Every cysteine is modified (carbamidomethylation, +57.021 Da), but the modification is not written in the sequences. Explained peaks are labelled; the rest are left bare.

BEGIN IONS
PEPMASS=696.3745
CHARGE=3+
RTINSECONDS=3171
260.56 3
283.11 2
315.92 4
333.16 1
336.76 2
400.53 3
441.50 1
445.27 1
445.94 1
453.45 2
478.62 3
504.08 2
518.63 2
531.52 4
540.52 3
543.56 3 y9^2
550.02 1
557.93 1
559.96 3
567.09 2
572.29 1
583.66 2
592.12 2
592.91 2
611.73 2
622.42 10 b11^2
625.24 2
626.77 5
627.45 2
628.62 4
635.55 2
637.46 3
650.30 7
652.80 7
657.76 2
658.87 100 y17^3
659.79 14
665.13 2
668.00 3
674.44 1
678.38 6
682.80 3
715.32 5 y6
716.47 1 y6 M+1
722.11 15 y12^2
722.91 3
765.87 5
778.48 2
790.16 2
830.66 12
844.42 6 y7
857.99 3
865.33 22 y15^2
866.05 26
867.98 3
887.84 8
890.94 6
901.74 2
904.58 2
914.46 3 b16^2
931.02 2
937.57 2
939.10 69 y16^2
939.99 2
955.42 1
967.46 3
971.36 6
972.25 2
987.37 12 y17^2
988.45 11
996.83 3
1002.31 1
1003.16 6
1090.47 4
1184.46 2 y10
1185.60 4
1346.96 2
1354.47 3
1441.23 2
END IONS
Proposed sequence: IPFAESEEVLQEAIDRIK
Confidence in the match: 99%
PTMs: none
Formula: C93H151N23O31
Share of listed intensity explained: 51%

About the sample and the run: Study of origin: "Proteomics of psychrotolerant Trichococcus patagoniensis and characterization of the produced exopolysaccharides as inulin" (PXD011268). The sample under study is from Trichococcus patagoniensis. Experimental condition: strain: DSM 18806T; material: cells; treatment: growth at 30 °C; extract: French press lysate, in-gel tryptic digest; fraction: gel slice c. Proteins were subjected to digestion with trypsin. For these measurements the instrument was LTQ Orbitrap and fragmentation was done by CID. Expect fragment mass errors of up to 0.5 m/z.